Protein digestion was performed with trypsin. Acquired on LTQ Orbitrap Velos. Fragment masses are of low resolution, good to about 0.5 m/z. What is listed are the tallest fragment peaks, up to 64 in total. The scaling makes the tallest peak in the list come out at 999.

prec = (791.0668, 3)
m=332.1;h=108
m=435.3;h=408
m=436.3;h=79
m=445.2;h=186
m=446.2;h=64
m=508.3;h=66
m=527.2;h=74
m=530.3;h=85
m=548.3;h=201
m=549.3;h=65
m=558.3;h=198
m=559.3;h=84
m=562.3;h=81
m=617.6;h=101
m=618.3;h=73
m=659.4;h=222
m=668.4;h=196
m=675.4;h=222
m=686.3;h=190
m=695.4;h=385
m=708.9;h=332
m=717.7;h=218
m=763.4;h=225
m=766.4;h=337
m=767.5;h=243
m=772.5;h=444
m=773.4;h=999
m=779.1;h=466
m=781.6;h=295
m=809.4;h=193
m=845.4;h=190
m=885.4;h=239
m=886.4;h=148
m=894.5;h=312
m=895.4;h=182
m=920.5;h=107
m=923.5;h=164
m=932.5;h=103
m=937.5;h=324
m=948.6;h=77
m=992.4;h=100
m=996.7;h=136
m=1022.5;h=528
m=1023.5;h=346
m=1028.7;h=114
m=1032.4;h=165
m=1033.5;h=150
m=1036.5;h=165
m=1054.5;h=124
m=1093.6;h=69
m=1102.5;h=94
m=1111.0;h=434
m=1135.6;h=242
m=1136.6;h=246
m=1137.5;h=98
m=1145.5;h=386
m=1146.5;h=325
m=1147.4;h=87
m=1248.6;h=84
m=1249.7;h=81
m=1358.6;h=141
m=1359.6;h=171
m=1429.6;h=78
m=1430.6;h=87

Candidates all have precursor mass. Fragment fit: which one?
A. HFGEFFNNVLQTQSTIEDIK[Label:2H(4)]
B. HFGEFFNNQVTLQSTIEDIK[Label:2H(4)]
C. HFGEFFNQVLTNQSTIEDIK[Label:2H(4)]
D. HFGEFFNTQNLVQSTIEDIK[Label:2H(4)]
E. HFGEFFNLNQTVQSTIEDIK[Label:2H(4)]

Which one? E, HFGEFFNLNQTVQSTIEDIK[Label:2H(4)]. The matched b and y ions number 10 for A, 10 for B, 10 for C, 12 for D and 15 for E.

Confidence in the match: 99%
Annotated peaks: y(4) 508.3 | b(10)^2 617.6 | b(5) 618.3 | b(11)-H2O^2 659.4 | b(11)^2 668.4 | b(12)-H2O^2 708.9 | b(12)^2 717.7 | y(7) 809.4 | y(8)-NH3 920.5 | b(16)-H2O^2 923.5 | b(16)^2 932.5 | y(8) 937.5 | b(8) 992.4 | y(9) 1036.5 | b(18)^2 1054.5 | b(19)^2 1111.0